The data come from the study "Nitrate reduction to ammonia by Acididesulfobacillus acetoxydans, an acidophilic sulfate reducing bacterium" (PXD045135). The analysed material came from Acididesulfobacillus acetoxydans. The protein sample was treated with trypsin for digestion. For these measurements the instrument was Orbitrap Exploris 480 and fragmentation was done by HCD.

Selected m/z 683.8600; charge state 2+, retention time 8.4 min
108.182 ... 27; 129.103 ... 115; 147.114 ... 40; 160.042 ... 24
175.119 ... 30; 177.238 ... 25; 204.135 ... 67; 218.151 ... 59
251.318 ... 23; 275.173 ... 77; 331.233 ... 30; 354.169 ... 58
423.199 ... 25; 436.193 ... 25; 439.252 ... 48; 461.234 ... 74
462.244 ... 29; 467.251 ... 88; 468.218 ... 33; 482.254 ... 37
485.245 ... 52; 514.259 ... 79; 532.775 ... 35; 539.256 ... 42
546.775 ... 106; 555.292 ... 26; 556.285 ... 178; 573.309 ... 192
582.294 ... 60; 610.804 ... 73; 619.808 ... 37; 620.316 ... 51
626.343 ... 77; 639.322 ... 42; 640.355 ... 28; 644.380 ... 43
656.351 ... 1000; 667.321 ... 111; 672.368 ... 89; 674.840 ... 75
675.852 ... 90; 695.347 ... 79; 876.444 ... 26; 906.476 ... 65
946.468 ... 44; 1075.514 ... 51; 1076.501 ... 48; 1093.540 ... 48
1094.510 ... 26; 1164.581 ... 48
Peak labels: 147.11 [y1 +K], 204.14 [y2 +G], 275.17 [y3 +A], 461.23 [y5 +GE], 695.35 [y7 +PH], 626.34 [y12++], 672.37 [b6], 906.48 [b8 +PH], 482.25 [b9++ +G], 546.78 [b10++ +E], 582.29 [b11++ +A], 610.80 [b12++ +G], 129.10 [y1-H2O], 467.25 [y9-NH3++], 555.29 [b5-H2O], 946.47 [b9-NH3], 1075.51 [b10-NH3]
Possible identities:
1) DTSLRVPHGEAGK: near certain
Modifications: none
Share of listed intensity explained: 30%
Cleavages seen: 7 of 12
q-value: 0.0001
Source protein: DNA-directed RNA polymerase subunit beta (rpoB, A0A8S0VVU2)
Observed mass: 1365.705 Da